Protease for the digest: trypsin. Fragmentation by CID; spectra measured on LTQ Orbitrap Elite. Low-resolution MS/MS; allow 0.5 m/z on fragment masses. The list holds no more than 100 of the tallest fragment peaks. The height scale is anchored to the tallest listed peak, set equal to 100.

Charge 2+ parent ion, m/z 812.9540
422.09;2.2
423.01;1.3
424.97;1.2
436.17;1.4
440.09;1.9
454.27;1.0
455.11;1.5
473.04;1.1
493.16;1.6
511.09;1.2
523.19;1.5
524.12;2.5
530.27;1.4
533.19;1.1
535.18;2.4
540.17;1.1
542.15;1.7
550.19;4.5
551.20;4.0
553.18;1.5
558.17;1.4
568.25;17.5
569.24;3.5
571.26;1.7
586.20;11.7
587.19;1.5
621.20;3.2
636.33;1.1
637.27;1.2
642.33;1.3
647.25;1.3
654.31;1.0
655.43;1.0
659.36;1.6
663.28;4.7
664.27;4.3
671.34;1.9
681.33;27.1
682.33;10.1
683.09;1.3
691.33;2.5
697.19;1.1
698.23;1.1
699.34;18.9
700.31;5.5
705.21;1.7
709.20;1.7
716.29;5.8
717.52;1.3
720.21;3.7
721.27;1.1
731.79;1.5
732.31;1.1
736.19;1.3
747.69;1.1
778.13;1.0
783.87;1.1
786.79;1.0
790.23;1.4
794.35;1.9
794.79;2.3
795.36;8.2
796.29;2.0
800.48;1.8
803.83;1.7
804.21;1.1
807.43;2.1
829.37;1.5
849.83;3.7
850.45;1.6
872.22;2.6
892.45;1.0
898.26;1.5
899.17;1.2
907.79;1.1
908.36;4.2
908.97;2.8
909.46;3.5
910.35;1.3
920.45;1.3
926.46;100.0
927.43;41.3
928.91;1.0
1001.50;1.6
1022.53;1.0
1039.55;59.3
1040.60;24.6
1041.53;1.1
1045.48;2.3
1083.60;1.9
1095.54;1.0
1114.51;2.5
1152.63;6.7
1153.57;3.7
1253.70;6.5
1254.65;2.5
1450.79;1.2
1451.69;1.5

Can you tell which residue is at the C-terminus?
The residue is arginine (R).

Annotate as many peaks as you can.
568.25: b6-H2O, 586.20: b6, 587.19: b6+i, 681.33: b7-H2O, 691.33: y13^2, 699.34: b7, 700.31: b7+i, 716.29: y7, 908.36: y9-H2O, 926.46: y9, 927.43: y9+i, 1039.55: y10, 1040.60: y10+i, 1152.63: y11, 1153.57: y11+i, 1253.70: y12, 1254.65: y12+i

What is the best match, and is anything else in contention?
GSVQTIIPLGENGALR [0.99]